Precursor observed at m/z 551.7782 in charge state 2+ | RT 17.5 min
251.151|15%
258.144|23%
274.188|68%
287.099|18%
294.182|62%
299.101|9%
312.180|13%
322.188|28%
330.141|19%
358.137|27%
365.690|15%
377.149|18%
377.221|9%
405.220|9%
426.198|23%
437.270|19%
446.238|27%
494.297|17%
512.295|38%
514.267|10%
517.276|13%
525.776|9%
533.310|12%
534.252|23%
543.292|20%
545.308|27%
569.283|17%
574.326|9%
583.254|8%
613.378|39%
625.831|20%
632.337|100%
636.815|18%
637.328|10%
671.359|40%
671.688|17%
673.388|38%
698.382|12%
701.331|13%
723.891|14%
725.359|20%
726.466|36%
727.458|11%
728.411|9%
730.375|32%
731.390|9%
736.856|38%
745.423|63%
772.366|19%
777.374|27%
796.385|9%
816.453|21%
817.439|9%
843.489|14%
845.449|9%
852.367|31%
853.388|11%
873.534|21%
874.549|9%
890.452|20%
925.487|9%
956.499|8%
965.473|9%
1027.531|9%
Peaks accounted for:
274.19: y2
287.10: b3
330.14: a4
358.14: b4
446.24: y4
514.27: y10-18^2+
545.31: y5
632.34: y6
745.42: y7
816.45: y8
ID: GDNALSVGDVR
Estimated confidence: 99%
Monoisotopic mass: 1101.5415 Da | Share of listed intensity explained: 28% | Backbone bonds with an ion: 6 of 10 | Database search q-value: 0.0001 | Protein: Biopolymer transport protein, ExbD/TolR family (MXAN_1447, Q1DCB9) | Location: 106-116 | Measured neutral mass: 1101.542 Da

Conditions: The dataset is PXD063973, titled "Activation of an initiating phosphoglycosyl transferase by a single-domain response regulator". The biological source of the sample is Myxococcus xanthus DK 1622. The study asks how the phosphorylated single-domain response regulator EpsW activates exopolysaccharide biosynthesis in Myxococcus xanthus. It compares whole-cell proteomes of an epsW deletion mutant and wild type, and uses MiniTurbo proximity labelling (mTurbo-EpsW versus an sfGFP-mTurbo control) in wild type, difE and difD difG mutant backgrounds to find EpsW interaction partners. Sample conditions: strain: DK1622 background; material: cells. Proteins were digested with trypsin. Precursors were fragmented using HCD; instrument: Orbitrap Exploris 480.